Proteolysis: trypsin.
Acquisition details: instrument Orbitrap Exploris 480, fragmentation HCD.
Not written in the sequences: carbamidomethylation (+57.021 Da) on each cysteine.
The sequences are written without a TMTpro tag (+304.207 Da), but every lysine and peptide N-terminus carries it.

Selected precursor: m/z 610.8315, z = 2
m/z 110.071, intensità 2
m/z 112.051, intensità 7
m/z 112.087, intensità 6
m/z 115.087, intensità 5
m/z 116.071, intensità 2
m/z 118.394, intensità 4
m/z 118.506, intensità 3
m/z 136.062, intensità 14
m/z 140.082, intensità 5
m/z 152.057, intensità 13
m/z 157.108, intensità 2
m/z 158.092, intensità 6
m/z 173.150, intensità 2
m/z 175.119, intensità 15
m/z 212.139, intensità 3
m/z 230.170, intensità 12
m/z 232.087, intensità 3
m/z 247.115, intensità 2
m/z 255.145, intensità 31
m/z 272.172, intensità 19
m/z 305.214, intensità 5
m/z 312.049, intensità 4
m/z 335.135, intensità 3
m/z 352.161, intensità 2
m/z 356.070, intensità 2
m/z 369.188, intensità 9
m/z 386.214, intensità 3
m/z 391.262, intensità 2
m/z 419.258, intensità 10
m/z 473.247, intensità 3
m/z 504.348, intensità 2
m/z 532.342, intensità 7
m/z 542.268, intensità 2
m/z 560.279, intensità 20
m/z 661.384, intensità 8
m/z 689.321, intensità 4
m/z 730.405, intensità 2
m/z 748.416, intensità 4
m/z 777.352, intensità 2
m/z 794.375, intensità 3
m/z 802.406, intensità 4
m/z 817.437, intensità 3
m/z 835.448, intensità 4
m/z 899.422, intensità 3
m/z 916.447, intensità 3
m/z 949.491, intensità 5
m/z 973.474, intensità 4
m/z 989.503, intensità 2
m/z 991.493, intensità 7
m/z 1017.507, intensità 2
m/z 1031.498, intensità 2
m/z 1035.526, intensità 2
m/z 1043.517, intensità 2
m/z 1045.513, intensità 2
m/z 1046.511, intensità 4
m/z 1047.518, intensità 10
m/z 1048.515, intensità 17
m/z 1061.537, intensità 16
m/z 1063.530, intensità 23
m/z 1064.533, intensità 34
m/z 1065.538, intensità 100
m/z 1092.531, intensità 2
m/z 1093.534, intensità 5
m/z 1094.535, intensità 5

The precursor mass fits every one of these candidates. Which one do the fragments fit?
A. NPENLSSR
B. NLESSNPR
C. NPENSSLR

Candidate B.

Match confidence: 99%
Annotated peaks: 255.145 (y2-NH3), 560.279 (y5), 272.172 (y2), 175.119 (y1), 419.258 (b1), 369.188 (y3-NH3), 661.384 (b3), 532.342 (b2), 112.087 (Imm-R-NH3), 158.092 (y1-NH3), 949.491 (b6), 305.214 (tag ion), 748.416 (b4), 802.406 (y7), 689.321 (y6), 835.448 (b5), 473.247 (y4), 386.214 (y3), 817.437 (b5-H2O), 504.348 (a2), 730.405 (b4-H2O), 157.108 (y1-H2O), 391.262 (a1), 542.268 (y5-H2O)